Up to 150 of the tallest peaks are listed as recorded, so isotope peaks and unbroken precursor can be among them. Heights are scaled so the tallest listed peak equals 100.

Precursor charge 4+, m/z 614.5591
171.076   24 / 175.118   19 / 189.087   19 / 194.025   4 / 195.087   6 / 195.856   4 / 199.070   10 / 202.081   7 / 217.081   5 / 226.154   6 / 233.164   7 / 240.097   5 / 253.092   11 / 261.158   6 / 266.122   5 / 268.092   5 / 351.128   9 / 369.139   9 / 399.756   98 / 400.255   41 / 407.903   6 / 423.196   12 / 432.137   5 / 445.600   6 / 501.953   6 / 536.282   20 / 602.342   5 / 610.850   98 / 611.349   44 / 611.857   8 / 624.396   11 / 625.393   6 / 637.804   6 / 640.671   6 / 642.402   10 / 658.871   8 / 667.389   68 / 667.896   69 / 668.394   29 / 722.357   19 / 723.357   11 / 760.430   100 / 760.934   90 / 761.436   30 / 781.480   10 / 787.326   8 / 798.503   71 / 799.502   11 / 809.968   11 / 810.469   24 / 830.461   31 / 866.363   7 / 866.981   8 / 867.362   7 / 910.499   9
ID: ESSTDDSNVWIGLHDPKKNRR as its M+1 isotope
Confidence in the match: 90%
Mods: none
Monoisotopic mass: 2453.2047 Da
Protein: Lithostathine-1-beta (REG1B, P48304)
Residues: 90-110
Organism: Homo sapiens
Residues the ladder does not order: E1-S2, S3-D6, G12-D15, P16-R20
Marked peaks: 175.118 y1, 189.087 a2, 199.070 b2-H2O, 202.081 int. SN, 217.081 b2, 226.154 int. PK, 253.092 int. HD, 399.756 y6^2+, 400.255 y6^2+ 13C, 423.196 int. GLHD, 432.137 int. DDSN, 602.342 y10-NH3^2+, 610.850 y10^2+, 611.349 y10^2+ 13C, 611.857 y10^2+ 13C2, 624.396 int. PKKNR, 658.871 y11-NH3^2+, 667.389 y11^2+, 667.896 y11^2+ 13C, 668.394 y11^2+ 13C2, 760.430 y12^2+, 760.934 y12^2+ 13C, 761.436 y12^2+ 13C2, 781.480 y6-NH3, 798.503 y6, 799.502 y6 13C, 809.968 y13^2+, 810.469 y13^2+ 13C, 866.981 y14^2+, 910.499 y15^2+

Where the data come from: Sample: Homo sapiens. Experimental condition: material: urine; method: MStern blot, Q Exactive, 75 min gradient, DDA. The proteins were cleaved with trypsin. The fragmentation method was HCD.